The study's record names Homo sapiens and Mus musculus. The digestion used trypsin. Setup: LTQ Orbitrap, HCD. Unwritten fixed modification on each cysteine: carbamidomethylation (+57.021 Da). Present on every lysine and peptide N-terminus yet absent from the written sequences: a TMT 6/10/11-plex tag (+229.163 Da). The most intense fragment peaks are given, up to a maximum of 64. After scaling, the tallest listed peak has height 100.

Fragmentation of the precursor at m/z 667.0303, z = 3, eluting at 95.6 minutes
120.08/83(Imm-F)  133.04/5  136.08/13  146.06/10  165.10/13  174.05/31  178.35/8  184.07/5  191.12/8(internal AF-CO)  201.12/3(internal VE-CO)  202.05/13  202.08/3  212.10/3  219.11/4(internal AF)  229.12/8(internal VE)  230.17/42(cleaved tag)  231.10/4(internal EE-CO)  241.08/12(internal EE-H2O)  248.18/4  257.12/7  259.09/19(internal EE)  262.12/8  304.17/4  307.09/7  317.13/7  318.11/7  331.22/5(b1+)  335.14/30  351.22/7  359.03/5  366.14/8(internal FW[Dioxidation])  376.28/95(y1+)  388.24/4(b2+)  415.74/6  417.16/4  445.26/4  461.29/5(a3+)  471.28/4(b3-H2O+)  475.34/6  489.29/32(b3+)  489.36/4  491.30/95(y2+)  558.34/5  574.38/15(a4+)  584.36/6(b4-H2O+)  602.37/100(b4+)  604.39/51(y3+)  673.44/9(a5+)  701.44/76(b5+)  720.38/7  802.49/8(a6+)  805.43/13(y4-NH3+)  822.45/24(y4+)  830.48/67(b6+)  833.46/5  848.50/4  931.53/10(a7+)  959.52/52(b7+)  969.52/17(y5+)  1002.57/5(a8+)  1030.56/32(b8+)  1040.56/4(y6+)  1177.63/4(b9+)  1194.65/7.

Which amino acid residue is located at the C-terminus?
Lysine, written K.

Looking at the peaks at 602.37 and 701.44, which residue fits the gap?
The gap is 99.07, which matches valine (V), residue mass 99.07.

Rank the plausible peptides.
- TGTLVEEAFW[Dioxidation]IDK (confidence 0.90)